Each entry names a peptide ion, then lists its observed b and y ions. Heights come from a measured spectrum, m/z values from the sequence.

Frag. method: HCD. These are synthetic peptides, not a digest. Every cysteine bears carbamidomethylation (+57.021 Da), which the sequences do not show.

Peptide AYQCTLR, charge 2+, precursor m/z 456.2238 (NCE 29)
175.119(12.0) y1
235.108(14.0) b2
288.203(6.0) y2
339.174(5.0) y5^2+
363.166(3.0) b3
389.251(15.0) y3
420.705(6.0) y6^2+
549.281(58.0) y4
677.340(100.0) y5
840.403(5.0) y6

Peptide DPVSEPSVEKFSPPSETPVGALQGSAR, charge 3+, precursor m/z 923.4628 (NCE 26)
175.119(8.0) y1
213.087(18.0) b2
312.155(34.0) b3
399.187(10.0) b4
478.270(18.0) y10^2+
518.268(8.0) y5
528.230(20.0) b5
685.357(6.0) y14^2+
733.884(76.0) y15^2+
759.411(22.0) y8
907.428(6.0) b17^2+
914.981(16.0) y18^2+
955.532(52.0) y10
979.503(10.0) y19^2+
1056.580(8.0) y11
1072.553(6.0) y21^2+
1121.079(100.0) y22^2+
1185.600(18.0) y23^2+
1218.600(4.0) b24^2+
1229.116(42.0) y24^2+
1272.654(10.0) y13
1302.621(18.0) b12
1369.707(18.0) y14
1466.760(22.0) y15
1553.792(8.0) y16

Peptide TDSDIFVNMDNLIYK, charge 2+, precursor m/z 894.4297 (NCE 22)
147.113(6.8) y1
217.082(5.1) b2
304.114(3.4) b3
310.176(25.4) y2
419.141(30.5) b4
423.260(10.2) y3
532.225(39.0) b5
536.344(1.7) y4
650.387(5.1) y5
679.293(25.4) b6
685.363(3.4) y11^2+
765.414(15.3) y6
778.362(27.1) b7
786.392(6.8) y13^2+
892.405(3.4) b8
896.455(16.9) y7
1010.498(84.8) y8
1023.445(5.1) b9
1109.566(55.9) y9
1138.472(1.7) b10
1256.634(100.0) y10
1365.599(6.8) b12
1369.718(8.5) y11
1478.683(8.5) b13
1484.745(3.4) y12
1571.777(1.7) y13
1641.746(1.7) b14

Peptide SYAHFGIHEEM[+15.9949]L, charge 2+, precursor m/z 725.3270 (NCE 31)
132.102(7.0) y1
251.103(56.0) b2
279.137(43.0) y2
322.140(12.0) b3
457.219(36.0) b8^2+
459.199(50.0) b4
521.741(30.0) b9^2+
564.761(32.0) y9^2+
586.262(100.0) b10^2+
600.279(18.0) y10^2+
606.267(22.0) b5
659.780(38.0) b11^2+
663.289(36.0) b6
674.281(36.0) y5
776.373(54.0) b7
844.387(33.0) y7
913.432(40.0) b8
991.455(55.0) y8
1042.474(26.0) b9
1128.514(26.0) y9
1171.517(34.0) b10
1199.551(17.0) y10

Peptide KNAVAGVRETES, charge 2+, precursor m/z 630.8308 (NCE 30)
243.145(20.0) b2
314.182(16.0) b3
413.251(22.0) b4
484.288(18.0) b5
513.788(12.0) b10^2+
578.309(32.0) b11^2+
621.284(17.0) y5
777.374(50.0) y7
848.411(100.0) y8
947.479(41.0) y9
1018.516(61.0) y10
1132.559(98.0) y11

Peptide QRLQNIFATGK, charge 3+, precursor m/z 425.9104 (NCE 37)
147.113(44.0) y1
199.629(1.0) b3^2+
204.134(89.0) y2
263.658(7.0) b4^2+
285.167(22.0) b2
305.182(87.0) y3
320.680(5.0) b5^2+
376.219(63.0) y4
377.222(7.0) b6^2+
398.251(33.0) b3
496.282(2.0) y9^2+
523.287(67.0) y5
526.310(52.0) b4
636.372(4.0) y6
640.353(100.0) b5
750.414(2.0) y7
753.437(5.0) b6

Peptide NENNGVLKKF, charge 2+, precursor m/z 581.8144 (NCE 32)
166.086(72.0) y1
244.093(84.0) b2
294.181(100.0) y2
358.136(22.0) b3
422.276(46.0) y3
460.272(32.0) y8^2+
472.179(10.0) b4
524.793(17.0) y9^2+
529.200(16.0) b5
535.360(34.0) y4
634.429(8.0) y5
691.450(28.0) y6
805.493(38.0) y7
919.536(75.0) y8

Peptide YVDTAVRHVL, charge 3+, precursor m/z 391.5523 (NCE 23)
132.102(4.0) y1
231.170(7.0) y2
263.139(9.0) b2
347.722(6.0) y6^2+
368.229(1.0) y3
378.166(1.0) b3
398.245(20.0) y7^2+
455.759(100.0) y8^2+
471.743(5.0) b8^2+
505.293(58.0) y9^2+
521.277(1.0) b9^2+
524.330(5.0) y4
623.399(6.0) y5
694.436(8.0) y6
795.484(5.0) y7
805.420(1.0) b7
910.510(3.0) y8
942.479(1.0) b8

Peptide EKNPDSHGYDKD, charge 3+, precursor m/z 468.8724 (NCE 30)
134.045(20.0) y1
258.145(6.0) b2
262.140(22.0) y2
367.659(10.0) y6^2+
372.188(18.0) b3
377.167(10.0) y3
411.175(45.0) y7^2+
468.688(13.0) y8^2+
517.215(100.0) y9^2+
540.230(6.0) y4
572.239(5.0) b10^2+
574.236(50.0) y10^2+
584.267(9.0) b5
597.251(38.0) y5
734.310(7.0) y6
821.342(12.0) y7
936.369(9.0) y8

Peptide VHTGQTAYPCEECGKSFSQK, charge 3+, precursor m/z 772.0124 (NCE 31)
147.113(8.0) y1
237.135(86.0) b2
275.171(4.0) y2
338.182(20.0) b3
362.203(13.0) y3
471.229(7.0) y8^2+
509.272(4.0) y4
523.262(5.0) b5
596.304(25.0) y5
624.310(4.0) b6
695.347(33.0) b7
728.813(100.0) y12^2+
781.420(20.0) y7
810.345(15.0) y13^2+
858.410(46.0) b8
896.387(6.0) y15^2+
941.451(16.0) y8
988.927(19.0) y17^2+
1039.451(37.0) y18^2+
1070.494(14.0) y9
1199.536(18.0) y10
1359.567(13.0) y11
1456.620(73.0) y12
1619.683(8.0) y13

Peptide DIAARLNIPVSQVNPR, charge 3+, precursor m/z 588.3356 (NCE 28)
229.118(22.0) b2
272.172(8.0) y2
300.155(4.0) b3
350.690(6.0) y6^2+
377.714(15.0) b7^2+
386.215(15.0) y3
434.256(17.0) b8^2+
448.751(94.0) y8^2+
482.782(16.0) b9^2+
485.283(23.0) y4
505.293(3.0) y9^2+
527.294(4.0) b5
532.317(2.0) b10^2+
575.833(2.0) b11^2+
613.342(16.0) y5
640.378(4.0) b6
696.907(3.0) y12^2+
700.374(84.0) y6
732.426(13.0) y13^2+
754.421(58.0) b7
767.944(100.0) y14^2+
799.442(23.0) y7
867.505(84.0) b8
896.495(65.0) y8
1063.626(7.0) b10
1150.658(1.0) b11

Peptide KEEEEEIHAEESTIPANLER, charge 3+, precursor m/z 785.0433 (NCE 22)
175.119(3.0) y1
350.193(7.0) y6^2+
512.733(11.0) b8^2+
516.230(2.0) b4
548.251(10.0) b9^2+
612.773(13.0) b10^2+
677.294(18.0) b11^2+
699.378(100.0) y6
720.810(12.0) b12^2+
733.865(4.0) y13^2+
771.334(27.0) b13^2+
774.315(7.0) b6
790.407(8.0) y14^2+
812.462(13.0) y7
827.876(74.0) b14^2+
854.929(2.0) y15^2+
876.402(2.0) b15^2+
887.399(4.0) b7
913.510(8.0) y8
1000.542(9.0) y9
1048.493(3.0) y18^2+
1090.005(2.0) b19^2+
1113.014(11.0) y19^2+
1129.585(5.0) y10
1258.627(4.0) y11
1329.664(5.0) y12
1654.744(2.0) b14

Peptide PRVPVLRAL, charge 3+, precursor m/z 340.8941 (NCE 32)
127.584(1.0) b2^2+
132.102(6.0) y1
177.118(8.0) b3^2+
203.139(3.0) y2
225.645(6.0) b4^2+
254.161(78.0) b2
353.230(89.0) b3
359.240(33.0) y3
409.772(3.0) b7^2+
450.282(2.0) b4
462.311(3.0) y8^2+
472.324(100.0) y4
549.351(7.0) b5
571.393(26.0) y5
668.445(8.0) y6

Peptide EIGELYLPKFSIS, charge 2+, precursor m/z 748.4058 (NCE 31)
106.050(3.0) y1
219.134(7.0) y2
243.134(23.0) b2
300.155(37.0) b3
429.198(23.0) b4
453.234(4.0) y4
542.282(7.0) b5
581.329(7.0) y5
678.382(100.0) y6
705.345(12.0) b6
791.466(32.0) y7
818.429(7.0) b7
954.529(24.0) y8
1067.614(12.0) y9
1190.646(2.0) b10
1196.656(2.0) y10
1253.678(16.0) y11
1277.678(6.0) b11